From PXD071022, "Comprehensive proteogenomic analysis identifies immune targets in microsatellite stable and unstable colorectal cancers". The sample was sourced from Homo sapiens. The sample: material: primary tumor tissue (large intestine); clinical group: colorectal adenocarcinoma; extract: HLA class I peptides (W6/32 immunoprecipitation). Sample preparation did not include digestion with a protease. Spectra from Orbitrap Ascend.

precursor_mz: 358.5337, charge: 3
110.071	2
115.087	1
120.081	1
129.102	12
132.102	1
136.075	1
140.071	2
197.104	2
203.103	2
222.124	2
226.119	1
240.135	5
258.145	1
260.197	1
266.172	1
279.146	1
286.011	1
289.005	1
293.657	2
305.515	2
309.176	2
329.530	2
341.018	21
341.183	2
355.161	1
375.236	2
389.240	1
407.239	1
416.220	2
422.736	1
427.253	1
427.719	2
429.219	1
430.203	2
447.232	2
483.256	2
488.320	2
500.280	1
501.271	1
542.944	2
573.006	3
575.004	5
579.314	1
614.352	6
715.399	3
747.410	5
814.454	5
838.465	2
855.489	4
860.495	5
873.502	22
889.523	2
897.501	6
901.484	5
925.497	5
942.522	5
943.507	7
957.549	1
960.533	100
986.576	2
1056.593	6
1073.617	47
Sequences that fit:
* TEKTPQEKL (90%)
PTMs: none | Chemical formula: C46H80N12O17 | Share of listed intensity explained: 5% | Organism: Homo sapiens | Measured neutral mass: 1072.579 Da | Stretches of unproven order: T1-K3, P5-Q6
Peaks accounted for: y1+ at 132.102 | a2+ at 203.103 | y2+ at 260.197 | b3-H2O+ at 341.183 | y3+ at 389.240 | y5+ at 614.352 | y6+ at 715.399